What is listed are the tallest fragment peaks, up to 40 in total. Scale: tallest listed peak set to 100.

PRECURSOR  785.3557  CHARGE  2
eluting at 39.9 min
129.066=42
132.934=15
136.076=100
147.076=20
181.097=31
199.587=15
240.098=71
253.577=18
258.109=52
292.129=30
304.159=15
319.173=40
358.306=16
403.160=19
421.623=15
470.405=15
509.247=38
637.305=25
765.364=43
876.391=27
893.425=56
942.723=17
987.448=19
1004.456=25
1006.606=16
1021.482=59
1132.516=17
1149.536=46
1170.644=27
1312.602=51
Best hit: EQYQQQQQW(kyn)GSR
Certainty: 90%
Molecular formula: C65H96N22O24
Monoisotopic mass: 1568.6968 Da
Matched intensity: 71%
Order taken from the database: E1-Q2, G10-R12
Explained peaks: Y immonium (136.076); b_2-H2O (240.098); y_8 (1021.482); y_7 (893.425); b_2 (258.109); y_10 (1312.602); y_9 (1149.536); y_6 (765.364); y_3 (319.173); y_4 (509.247); internal QY (292.129); y_7-NH3 (876.391); y_8-NH3 (1004.456); y_5 (637.305); b_3-H2O (403.160); y_9-NH3 (1132.516)

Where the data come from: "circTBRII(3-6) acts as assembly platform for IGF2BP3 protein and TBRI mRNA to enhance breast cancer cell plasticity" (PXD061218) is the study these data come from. Sample species: Homo sapiens. Sample details: strain: MDA-MB-231; material: cell lysate; extract: RNA pull-down with biotinylated antisense probe, on-bead tryptic digest. The peptides come from proteins digested with trypsin. Spectra were acquired by HCD fragmentation; the instrument was Orbitrap Exploris 480.